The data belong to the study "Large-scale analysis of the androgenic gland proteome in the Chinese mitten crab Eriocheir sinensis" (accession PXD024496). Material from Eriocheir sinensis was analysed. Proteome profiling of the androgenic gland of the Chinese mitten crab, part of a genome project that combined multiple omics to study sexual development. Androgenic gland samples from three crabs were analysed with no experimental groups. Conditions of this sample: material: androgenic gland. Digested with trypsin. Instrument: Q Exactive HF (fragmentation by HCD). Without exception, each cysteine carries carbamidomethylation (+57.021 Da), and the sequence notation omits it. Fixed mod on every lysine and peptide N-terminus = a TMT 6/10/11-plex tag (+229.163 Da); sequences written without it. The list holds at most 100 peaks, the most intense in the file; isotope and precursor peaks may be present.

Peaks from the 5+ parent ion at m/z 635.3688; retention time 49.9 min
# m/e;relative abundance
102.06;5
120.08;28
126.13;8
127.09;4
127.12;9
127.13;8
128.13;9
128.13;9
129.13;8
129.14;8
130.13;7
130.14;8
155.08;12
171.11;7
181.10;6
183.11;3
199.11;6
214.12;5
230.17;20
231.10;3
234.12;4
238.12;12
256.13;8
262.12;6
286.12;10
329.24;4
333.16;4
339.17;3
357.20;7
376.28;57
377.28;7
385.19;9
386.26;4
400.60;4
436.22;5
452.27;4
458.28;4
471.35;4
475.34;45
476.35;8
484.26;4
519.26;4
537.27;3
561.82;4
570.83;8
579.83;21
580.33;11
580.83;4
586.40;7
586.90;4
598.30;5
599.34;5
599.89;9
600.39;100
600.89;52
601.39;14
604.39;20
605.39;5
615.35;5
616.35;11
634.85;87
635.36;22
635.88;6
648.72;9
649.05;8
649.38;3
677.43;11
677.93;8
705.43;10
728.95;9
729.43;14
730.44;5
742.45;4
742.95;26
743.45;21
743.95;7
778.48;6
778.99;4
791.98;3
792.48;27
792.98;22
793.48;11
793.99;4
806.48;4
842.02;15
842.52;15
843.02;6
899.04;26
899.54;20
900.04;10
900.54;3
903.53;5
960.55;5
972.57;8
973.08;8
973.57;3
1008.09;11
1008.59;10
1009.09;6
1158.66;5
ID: VETGILKPGMVVNFAPTGPTTEVK
Chance of being right: 0.99
Modifications: only the fixed ones
Elemental formula: C136[13C]12H245N30[15N]3O40S
Error: -3.5 ppm
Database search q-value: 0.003
Protein: Elongation factor 1-alpha (A0A2D1N515)
Position in protein: 267-290
Stretches of unproven order: T3-G4, L6-K7, P8-G9, P16-T17
Matched peaks:
600.39	b7(2+)
376.28	y1
600.89	b7(2+) M+1
475.34	y2
120.08	immonium F
792.48	b11(2+)
899.04	b13(2+)
742.95	b10(2+)
792.98	b11(2+) M+1
743.45	b10(2+) M+1
579.83	y9(2+)
604.39	y3
899.54	b13(2+) M+1
230.17	intact tag
842.02	b12(2+)
842.52	b12(2+) M+1
601.39	b7(2+) M+2
729.43	b5
155.08	internal PG
238.12	internal PTG-H2O
616.35	b4
677.43	b9(2+)
793.48	b11(2+) M+2
1008.09	b15(2+)
580.33	y9(2+) M+1
1008.59	b15(2+) M+1
705.43	y4
900.04	b13(2+) M+2
286.12	internal PGM
385.19	internal PGMV
127.12	tag reporter
128.13	tag reporter
128.13	tag reporter
127.13	tag reporter
476.35	y2 M+1
973.08	b14(2+) M+1
570.83	y9-H2O(2+)
130.14	tag reporter
129.14	tag reporter
126.13	tag reporter
972.57	b14(2+)
129.13	tag reporter
677.93	b9(2+) M+1
256.13	internal PTG
377.28	y1 M+1
171.11	internal GI
130.13	tag reporter
743.95	b10(2+) M+2
843.02	b12(2+) M+2
262.12	internal NF
199.11	internal PT
1009.09	b15(2+) M+2
181.10	internal PT-H2O
102.06	immonium E
598.30	internal PGMVVN
730.44	b5 M+1
214.12	internal VN
960.55	y7
1158.66	y9
903.53	y6
605.39	y3 M+1
615.35	y10(2+)
234.12	internal NF-CO
333.16	internal NFA
806.48	y5
471.35	internal LK
580.83	y9(2+) M+2
793.99	b11(2+) M+3
452.27	y6(2+)
484.26	internal PGMVV
127.09	internal PG-CO
458.28	b2
329.24	b1
973.57	b14(2+) M+2
231.10	internal ET
900.54	b13(2+) M+3